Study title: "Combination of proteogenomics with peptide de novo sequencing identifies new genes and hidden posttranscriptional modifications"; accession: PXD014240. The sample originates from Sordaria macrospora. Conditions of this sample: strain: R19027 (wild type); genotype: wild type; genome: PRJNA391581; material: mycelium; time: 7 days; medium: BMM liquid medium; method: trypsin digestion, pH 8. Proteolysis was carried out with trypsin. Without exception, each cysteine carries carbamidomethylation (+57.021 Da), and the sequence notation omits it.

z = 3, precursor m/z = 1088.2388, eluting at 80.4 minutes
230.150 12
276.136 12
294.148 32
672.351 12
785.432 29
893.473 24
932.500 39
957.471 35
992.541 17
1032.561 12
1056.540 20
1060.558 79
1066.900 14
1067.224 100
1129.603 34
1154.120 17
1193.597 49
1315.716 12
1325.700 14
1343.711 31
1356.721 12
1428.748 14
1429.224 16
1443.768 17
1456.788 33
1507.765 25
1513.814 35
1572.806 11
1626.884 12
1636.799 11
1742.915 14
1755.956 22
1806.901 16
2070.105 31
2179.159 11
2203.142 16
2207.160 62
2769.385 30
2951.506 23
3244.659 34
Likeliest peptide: FRAPEALFQPSVLGLESGGIHVTTFNSIM(ox)K (prob. 99%)
Mods: oxidation on M29
Mass error: +2.7 ppm
Explained intensity: 78%
Bond coverage: 14 of 29
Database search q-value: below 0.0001
Identified fragments: 1060.558 = b9; 2207.160 = b21; 1193.597 = y10; 932.500 = b8; 957.471 = y8; 1513.814 = b14; 1129.603 = y10-CH4SO; 1456.788 = b13; 294.148 = y2; 2070.105 = b20; 1343.711 = b12; 785.432 = b7; 1507.765 = y14; 893.473 = y8-CH4SO; 1755.956 = b16; 1056.540 = y9; 992.541 = y9-CH4SO; 1443.768 = y14-CH4SO; 1806.901 = y17; 2203.142 = y21; 1742.915 = y17-CH4SO; 1428.748 = b27^2; 1325.700 = b12-H2O; 1066.900 = precursor-CH4SO^3; 672.351 = b6; 1356.721 = y13-CH4SO; 230.150 = y2-CH4SO; 1032.561 = a9; 276.136 = y2-H2O; 1315.716 = a12; 2179.159 = a21; 1636.799 = y15; 1572.806 = y15-CH4SO